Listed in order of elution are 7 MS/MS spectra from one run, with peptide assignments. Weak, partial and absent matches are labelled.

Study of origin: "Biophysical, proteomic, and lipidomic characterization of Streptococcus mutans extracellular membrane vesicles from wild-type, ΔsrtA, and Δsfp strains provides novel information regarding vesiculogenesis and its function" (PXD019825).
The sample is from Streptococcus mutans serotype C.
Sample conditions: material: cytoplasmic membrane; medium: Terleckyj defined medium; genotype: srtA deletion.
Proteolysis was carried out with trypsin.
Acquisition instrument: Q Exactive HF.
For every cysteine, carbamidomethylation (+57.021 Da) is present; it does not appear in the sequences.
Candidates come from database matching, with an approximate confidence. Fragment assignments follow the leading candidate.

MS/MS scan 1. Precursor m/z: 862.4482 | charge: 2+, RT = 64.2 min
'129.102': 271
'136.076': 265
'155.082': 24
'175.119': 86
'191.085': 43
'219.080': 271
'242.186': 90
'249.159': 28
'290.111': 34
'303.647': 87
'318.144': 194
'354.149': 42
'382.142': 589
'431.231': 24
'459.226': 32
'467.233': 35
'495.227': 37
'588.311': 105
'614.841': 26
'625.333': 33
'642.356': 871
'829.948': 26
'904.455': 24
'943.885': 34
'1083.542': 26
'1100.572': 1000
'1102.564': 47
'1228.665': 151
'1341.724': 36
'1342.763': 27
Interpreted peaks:
y1	175.119
y5	642.356
y7	904.455
y9	1100.572
y10	1228.665
y10^2	614.841
b2	219.080
b3	382.142
b4	495.227
y5-NH3	625.333
y9-NH3	1083.542
b2-CH4SO	155.082
b3-CH4SO	318.144
b4-CH4SO	431.231
a2	191.085
a3	354.149
a4	467.233
precursor-CH4SO^2	829.948
int LK	242.186
int PVFD	459.226
imm(Y)	136.076
Top candidate: M(ox)AYLKPVFDPIQER isolated at M+1 (prob. 99%)

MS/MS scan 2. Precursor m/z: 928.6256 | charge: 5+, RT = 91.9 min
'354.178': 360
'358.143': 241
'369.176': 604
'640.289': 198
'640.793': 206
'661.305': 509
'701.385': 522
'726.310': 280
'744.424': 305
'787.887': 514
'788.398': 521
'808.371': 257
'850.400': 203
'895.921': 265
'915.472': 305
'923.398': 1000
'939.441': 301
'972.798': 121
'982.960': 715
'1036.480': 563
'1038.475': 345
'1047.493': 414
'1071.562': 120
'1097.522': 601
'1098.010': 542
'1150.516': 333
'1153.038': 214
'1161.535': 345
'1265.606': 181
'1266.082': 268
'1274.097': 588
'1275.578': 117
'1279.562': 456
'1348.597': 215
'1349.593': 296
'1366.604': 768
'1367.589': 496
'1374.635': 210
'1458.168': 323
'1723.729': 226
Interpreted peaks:
y5	744.424
y13^2	787.887
y15^2	895.921
y16^2	939.441
y17^2	982.960
y19^2	1097.522
y20^2	1161.535
y22^2	1274.097
y26^2	1458.168
b5	661.305
b6	808.371
b7	923.398
b8	1036.480
b9	1150.516
b10	1279.562
b10^2	640.289
b11	1366.604
b14	1723.729
y18-NH3^2	1038.475
y20-NH3^2	1153.038
y22-NH3^2	1265.606
b11-H2O	1348.597
b11-NH3	1349.593
int PQQ	354.178
int PEM	358.143
int PAAE	369.176
b10^2 M+1	640.793
Top candidate: RQNFDFDLNESPEMPAAEPQQTQSSSEPQQSAFGDWNLRR isolated at M+1 (prob. 90%)

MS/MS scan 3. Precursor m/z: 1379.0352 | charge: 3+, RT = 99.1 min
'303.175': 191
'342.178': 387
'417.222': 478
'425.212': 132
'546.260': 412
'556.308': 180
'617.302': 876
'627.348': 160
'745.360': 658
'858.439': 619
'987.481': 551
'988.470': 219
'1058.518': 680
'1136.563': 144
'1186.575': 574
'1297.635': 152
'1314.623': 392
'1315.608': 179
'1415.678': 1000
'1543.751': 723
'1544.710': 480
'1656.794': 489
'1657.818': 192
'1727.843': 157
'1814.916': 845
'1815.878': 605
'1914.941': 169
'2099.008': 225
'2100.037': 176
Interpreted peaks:
y2	303.175
y3	417.222
y4	546.260
y5	617.302
y6	745.360
y7	858.439
y8	987.481
y9	1058.518
y10	1186.575
y11	1314.623
y12	1415.678
y13	1544.710
y14	1657.818
y16	1815.878
y17	1914.941
y19	2100.037
b3	342.178
b5	556.308
b6	627.348
y11-NH3	1297.635
b11-NH3	1136.563
Top candidate: INNLTAQQQAAQAQVNTIQGQVSALQ(deam)TQQAELQAENQR (prob. 60%) / INNLTAQQQAAQAQVNTIQGQVSALQTQQAELQAENQR isolated at M+1 (prob. 20%)

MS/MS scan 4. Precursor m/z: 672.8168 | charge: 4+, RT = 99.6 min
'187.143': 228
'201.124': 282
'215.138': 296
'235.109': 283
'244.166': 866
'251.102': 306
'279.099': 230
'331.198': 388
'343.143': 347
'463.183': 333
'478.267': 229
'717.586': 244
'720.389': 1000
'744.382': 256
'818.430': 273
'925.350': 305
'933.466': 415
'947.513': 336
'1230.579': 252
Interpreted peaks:
y2	244.166
y3	331.198
y4	478.267
y6	720.389
y8	947.513
b7	925.350
b7^2	463.183
int IS	201.124
int FS	235.109
int PMN	343.143
Top candidate: HFNHEMEISSWGGPMNILEFSPK isolated at M+1 (prob. 90%)

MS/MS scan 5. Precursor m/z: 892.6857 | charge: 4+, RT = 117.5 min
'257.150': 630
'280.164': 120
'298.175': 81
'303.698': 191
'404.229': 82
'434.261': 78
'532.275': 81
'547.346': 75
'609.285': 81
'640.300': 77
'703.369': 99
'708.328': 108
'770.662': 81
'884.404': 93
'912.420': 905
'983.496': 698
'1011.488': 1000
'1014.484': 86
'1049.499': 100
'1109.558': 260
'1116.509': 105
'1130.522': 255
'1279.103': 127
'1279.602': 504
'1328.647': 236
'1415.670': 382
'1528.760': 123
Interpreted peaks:
y3	404.229
y6	703.369
y20^2	1130.522
y23^2	1279.103
y24^2	1328.647
b6	708.328
b8	912.420
b9	1011.488
int PSL-H2O	280.164
int PSL	298.175
int PSLYA	532.275
Top candidate: RTYTEGFGVPSLYAVYQNPTGNAENIALDWAK, carrying a sodium ion in place of a proton (+21.982 Da) at an undetermined site (prob. 40%)

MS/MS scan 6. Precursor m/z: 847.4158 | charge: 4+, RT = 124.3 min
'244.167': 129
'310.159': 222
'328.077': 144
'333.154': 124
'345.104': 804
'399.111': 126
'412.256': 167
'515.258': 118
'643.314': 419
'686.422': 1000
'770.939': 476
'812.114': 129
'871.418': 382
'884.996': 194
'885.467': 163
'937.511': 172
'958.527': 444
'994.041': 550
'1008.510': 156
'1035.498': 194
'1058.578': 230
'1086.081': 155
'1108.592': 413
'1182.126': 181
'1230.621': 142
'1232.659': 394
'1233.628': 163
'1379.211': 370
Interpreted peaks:
y6	686.422
y13^2	770.939
y15^2	884.996
y16^2	958.527
y17^2	994.041
y19^2	1108.592
y20^2	1182.126
y21^2	1232.659
b3	345.104
b3-NH3	328.077
b4-NH3	399.111
Top candidate: DNDASQYETFTQAFIDLKNDRIN(deam)GLLIDR (prob. 75%) / DNDASQYETFTQAFIDLKN(deam)DRINGLLIDR (prob. 10%)

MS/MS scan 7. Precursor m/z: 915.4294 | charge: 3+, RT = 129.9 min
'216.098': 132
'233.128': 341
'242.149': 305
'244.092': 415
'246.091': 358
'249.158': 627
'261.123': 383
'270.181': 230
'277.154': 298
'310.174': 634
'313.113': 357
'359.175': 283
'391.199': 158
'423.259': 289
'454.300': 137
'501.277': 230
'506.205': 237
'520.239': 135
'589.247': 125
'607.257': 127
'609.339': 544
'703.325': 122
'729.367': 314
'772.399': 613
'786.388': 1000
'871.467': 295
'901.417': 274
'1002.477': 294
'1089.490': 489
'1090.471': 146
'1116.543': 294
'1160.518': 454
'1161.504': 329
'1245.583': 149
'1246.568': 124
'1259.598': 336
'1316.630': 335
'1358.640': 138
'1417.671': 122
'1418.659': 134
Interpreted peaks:
y2	310.174
y3	423.259
y4	609.339
y5	772.399
y6	871.467
y8	1116.543
y9	1245.583
y10	1316.630
y11	1417.671
b2	277.154
b3	391.199
b4	520.239
b6-NH3	703.325
a2	249.158
int PYMN	506.205
Top candidate: YLNESLPYMNTTAENMVYWIYK isolated at M+1 (prob. 85%) / YLNESLPYMN(deam)TTAENMVYWIYK (prob. 10%)